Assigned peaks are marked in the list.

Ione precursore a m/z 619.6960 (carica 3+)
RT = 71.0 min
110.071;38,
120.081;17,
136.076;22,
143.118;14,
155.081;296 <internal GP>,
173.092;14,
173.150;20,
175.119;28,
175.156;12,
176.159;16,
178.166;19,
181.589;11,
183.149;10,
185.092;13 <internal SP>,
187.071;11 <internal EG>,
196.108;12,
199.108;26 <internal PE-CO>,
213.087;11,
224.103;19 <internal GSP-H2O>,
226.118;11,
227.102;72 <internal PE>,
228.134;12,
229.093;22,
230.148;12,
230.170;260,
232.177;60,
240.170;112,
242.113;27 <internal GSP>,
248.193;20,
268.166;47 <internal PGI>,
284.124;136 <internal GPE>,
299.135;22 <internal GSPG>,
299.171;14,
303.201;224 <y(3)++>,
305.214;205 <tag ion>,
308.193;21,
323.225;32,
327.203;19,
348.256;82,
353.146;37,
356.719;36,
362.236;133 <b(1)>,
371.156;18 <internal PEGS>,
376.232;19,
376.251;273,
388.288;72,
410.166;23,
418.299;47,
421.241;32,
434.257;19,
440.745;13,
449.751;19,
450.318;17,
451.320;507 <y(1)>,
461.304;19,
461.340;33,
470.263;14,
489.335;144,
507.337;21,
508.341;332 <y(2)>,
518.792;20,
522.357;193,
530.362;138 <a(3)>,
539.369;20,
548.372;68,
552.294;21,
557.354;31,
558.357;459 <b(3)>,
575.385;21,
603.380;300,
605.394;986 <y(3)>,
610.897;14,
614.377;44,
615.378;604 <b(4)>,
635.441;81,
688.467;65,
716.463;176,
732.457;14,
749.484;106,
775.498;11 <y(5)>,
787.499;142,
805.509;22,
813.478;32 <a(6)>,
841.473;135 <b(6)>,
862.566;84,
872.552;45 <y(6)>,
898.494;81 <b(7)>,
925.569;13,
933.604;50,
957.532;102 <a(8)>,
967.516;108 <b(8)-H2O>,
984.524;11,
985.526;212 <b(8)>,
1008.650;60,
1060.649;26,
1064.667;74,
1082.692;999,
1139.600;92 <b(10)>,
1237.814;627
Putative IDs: {"(+304.21)-GPVGPEGSPGIPGK(+304.21)": "99%"}
Modifications: a TMTpro tag on the N-terminus and a TMTpro tag on K14
Elemental formula: C71[13C]14H139N17[15N]4O24
Mass error: +0.5 ppm
Explained intensity: 50%
From protein: Collagen alpha-1(IX) chain (Col9a1, Q05722)
Residues: 628-641
Taxon: Mus musculus
Stretches of unproven order: P2-V3, P5-E6

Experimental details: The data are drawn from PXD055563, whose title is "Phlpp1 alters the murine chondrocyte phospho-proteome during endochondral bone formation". Species sampled: Mus musculus. Conditions of this sample: material: chondrocytes; extract: total protein (unenriched); fraction: 06. Digestion protease: trypsin. Measured on Orbitrap Fusion Lumos.